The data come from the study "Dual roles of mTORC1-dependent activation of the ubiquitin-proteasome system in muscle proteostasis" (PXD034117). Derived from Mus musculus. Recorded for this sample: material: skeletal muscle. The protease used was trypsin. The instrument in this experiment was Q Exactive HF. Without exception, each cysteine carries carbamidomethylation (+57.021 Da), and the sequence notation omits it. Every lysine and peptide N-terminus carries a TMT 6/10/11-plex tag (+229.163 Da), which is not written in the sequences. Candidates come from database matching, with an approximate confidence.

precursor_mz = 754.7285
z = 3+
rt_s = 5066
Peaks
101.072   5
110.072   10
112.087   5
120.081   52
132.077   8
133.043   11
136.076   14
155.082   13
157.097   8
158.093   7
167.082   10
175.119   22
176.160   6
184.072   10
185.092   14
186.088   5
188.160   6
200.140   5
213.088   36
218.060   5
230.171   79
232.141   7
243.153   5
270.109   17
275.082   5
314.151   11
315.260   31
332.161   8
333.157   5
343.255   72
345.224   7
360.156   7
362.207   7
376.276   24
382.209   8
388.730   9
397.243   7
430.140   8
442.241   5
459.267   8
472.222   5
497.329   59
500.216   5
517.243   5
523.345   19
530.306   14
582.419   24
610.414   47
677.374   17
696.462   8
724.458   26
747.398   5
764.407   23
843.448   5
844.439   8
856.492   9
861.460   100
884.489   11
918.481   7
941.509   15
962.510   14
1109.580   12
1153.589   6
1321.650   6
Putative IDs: {"LPGINCGPDFTPSFANLGR": "99%"}
Elemental formula: C98[13C]4H157N26[15N]O29S
Theoretical neutral mass: 2261.1466 Da
Precursor error: +7.5 ppm
Bonds covered: 16 of 18
Protein match: Eukaryotic translation initiation factor 4 gamma 1 (Eif4g1, Q6NZJ6)
Position in protein: 661-679
Peak identities: imm. R-NH3 112.09 | imm. F 120.08 | imm. C(cam) 133.04 | PG internal 155.08 | PS-CO internal 157.10 | y1-NH3 158.09 | PS-H2O internal 167.08 | y1 175.12 | PS internal 185.09 | AN internal 186.09 | PD internal 213.09 | CG internal 218.06 | tag ion 230.17 | y2 232.14 | GPD internal 270.11 | NC internal 275.08 | PSF-H2O internal 314.15 | a1 315.26 | PSF internal 332.16 | FAN internal 333.16 | b1 343.26 | y3 345.22 | PDF internal 360.16 | PGIN internal 382.21 | CGPD internal 430.14 | y4-NH3 442.24 | y4 459.27 | b3 497.33 | PSFAN internal 517.24 | y5 530.31 | a4 582.42 | b4 610.41 | y6 677.37 | a5 696.46 | b5 724.46 | y7 764.41 | y8-H2O 843.45 | y8-NH3 844.44 | a6 856.49 | y8 861.46 | b6 884.49 | b7 941.51 | y9 962.51 | y10 1109.58 | b9 1153.59 | y12 1321.65